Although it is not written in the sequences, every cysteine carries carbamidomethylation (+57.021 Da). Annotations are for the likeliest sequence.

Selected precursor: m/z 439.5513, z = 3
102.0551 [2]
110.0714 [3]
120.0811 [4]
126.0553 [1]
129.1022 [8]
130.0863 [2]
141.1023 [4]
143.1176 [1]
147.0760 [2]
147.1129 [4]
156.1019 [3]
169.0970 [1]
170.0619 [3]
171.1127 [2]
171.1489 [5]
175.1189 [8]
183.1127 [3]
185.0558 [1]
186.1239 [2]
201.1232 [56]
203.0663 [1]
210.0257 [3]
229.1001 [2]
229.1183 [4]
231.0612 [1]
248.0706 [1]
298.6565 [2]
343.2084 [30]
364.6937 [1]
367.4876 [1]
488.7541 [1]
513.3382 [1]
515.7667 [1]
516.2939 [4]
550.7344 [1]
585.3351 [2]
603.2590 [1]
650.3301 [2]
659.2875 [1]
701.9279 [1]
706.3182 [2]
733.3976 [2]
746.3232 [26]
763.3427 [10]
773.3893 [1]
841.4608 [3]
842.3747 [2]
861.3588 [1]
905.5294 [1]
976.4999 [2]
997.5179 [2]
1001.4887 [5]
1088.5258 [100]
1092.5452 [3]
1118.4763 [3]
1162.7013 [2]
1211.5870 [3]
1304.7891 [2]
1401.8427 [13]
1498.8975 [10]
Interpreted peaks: int(PA-CO) = 141.10, int(PA) = 169.10, y1 = 175.12, a2 = 201.12, b2 = 229.12, int(SC) = 248.07, y3 = 343.21, y6++ = 364.69, y7 = 841.46, b7-NH3 = 842.37, y8 = 1001.49, y9 = 1088.53
Candidate peptides: {"DISCLNRDPAR": 0.99}
Modified residues: only the fixed ones
Formula: C52H89N19O19S
Monoisotopic mass: 1315.6303 Da
Mass error: +1.4 ppm
Explained intensity: 58%
Backbone bonds with an ion: 6 of 10
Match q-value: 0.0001
Protein's organism: Homo sapiens
Neutral mass: 1315.632 Da
Order taken from the database: D1-I2, N6-D8, P9-A10

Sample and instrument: The origin of the sample is Homo sapiens. Sample conditions: strain: HCT116; material: cells; treatment: DSP crosslinking; extract: immunoprecipitation, on-bead tryptic digest. The protease used was trypsin. These spectra were measured on Q Exactive Plus. Peaks come from MaxQuant's processed lists, in which most multiply charged fragments are given as 1+.